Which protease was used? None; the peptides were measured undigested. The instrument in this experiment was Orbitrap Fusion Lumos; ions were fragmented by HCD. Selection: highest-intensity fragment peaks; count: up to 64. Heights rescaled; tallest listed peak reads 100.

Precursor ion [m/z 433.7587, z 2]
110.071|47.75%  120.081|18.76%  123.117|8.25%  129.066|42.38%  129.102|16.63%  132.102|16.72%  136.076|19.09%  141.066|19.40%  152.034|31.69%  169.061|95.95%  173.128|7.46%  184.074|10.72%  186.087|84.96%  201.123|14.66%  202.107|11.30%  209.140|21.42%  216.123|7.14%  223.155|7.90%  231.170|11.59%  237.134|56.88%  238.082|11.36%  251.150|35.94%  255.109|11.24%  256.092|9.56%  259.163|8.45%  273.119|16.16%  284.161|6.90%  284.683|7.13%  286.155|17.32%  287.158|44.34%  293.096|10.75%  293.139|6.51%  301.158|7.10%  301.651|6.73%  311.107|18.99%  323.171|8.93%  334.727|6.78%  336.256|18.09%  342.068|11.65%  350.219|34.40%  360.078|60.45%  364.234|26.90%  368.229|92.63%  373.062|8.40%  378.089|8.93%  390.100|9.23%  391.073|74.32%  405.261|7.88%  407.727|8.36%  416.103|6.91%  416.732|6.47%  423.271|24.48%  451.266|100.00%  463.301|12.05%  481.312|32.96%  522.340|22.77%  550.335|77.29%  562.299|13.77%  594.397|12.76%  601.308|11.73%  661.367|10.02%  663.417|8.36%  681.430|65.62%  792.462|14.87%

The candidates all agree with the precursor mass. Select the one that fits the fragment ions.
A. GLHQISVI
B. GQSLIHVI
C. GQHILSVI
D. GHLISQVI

Final answer: B, GQSLIHVI.

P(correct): 0.99
Fragment annotation:
110.071,H immonium
132.102,y1
169.061,b2-NH3
186.087,b2
231.170,y2
255.109,b3-H2O
256.092,b3-NH3
273.119,b3
350.219,y3-H2O
364.234,int. LIH
368.229,y3
451.266,int. SLIH
463.301,y4-H2O
481.312,y4
594.397,y5
663.417,y6-H2O
681.430,y6
792.462,y7-NH3